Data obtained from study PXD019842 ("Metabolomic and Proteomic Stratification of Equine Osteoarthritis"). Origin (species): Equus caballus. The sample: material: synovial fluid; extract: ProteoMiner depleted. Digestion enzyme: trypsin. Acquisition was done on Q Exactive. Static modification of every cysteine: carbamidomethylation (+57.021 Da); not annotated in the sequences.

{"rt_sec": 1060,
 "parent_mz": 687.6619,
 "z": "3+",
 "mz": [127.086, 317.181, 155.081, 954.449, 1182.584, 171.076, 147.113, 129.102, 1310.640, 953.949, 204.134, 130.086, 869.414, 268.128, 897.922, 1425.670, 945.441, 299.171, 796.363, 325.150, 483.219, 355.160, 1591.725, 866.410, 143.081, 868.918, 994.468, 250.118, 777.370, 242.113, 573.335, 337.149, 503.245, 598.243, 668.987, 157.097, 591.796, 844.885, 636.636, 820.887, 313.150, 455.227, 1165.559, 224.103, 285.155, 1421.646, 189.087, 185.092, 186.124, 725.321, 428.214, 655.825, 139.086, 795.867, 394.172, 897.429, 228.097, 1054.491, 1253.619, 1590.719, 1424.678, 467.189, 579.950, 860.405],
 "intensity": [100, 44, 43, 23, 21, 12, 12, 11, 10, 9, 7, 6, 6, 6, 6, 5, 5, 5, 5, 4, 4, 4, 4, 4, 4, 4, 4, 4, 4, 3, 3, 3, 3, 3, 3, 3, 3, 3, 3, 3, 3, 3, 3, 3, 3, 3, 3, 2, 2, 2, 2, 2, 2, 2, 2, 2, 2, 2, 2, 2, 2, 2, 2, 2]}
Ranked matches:
#1 GPP(+15.99)GPSGANGAP(+15.99)GQRGPAGEP(+15.99)GK: 0.70
Neutral mass: 2059.964 Da
Identified fragments:
127.09: a2
129.10: y1-H2O
130.09: y1-NH3
143.08: internal P(+15.99)G-CO
147.11: y1
155.08: b2
157.10: internal PS-CO
171.08: internal P(+15.99)G
185.09: internal PS
186.12: y2-H2O
204.13: y2
224.10: internal GPS-H2O
242.11: internal GPS
250.12: b3-H2O
268.13: b3
299.17: y3-H2O
313.15: internal PSGA
317.18: y3
325.15: b4
355.16: internal P(+15.99)GPS
428.21: y4-H2O
483.22: internal P(+15.99)GPSGA
503.25: y5
591.80: y12^2
655.83: y14^2
860.41: y19-NH3^2
868.92: y19^2
869.41: y19^2 M+1
897.43: y20^2
945.44: y21-NH3^2
953.95: y21^2
1165.56: y12-NH3
1182.58: y12
1253.62: y13
1310.64: y14
1424.68: y15